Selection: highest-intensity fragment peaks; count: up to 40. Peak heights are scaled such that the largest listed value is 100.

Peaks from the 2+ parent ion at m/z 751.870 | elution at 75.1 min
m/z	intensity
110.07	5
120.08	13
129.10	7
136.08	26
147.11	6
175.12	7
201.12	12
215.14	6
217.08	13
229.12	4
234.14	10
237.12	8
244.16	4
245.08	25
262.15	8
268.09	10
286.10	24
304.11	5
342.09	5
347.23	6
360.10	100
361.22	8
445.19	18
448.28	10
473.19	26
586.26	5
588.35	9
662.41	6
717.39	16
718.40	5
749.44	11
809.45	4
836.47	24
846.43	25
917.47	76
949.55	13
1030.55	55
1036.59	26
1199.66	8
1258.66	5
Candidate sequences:
1. DEDIIAEENIVSR (near certain)
Mods: none
Elemental formula: C62H103N17O26
Protein match: Complement C3 (C3, P01024)
Organism: Homo sapiens
Order taken from the database: D1-E2, N9-I10
Fragment assignments: y1 = 175.12, internal DI-CO = 201.12, a2 = 217.08, internal DI = 229.12, b2 = 245.08, y2 = 262.15, b3-H2O = 342.09, b3 = 360.10, y3 = 361.22, a4 = 445.19, b4 = 473.19, y5 = 588.35, y6 = 717.39, y7 = 846.43, y8 = 917.47, y9 = 1030.55, y11 = 1258.66

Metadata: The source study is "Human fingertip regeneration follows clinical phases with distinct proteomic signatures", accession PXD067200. organism=Homo sapiens. Recorded for this sample: material: wound fluid; clinical group: fingertip amputation wound; treatment: silicone finger cap. Digestion was done with trypsin. The mass spectrometer was Q Exactive HF.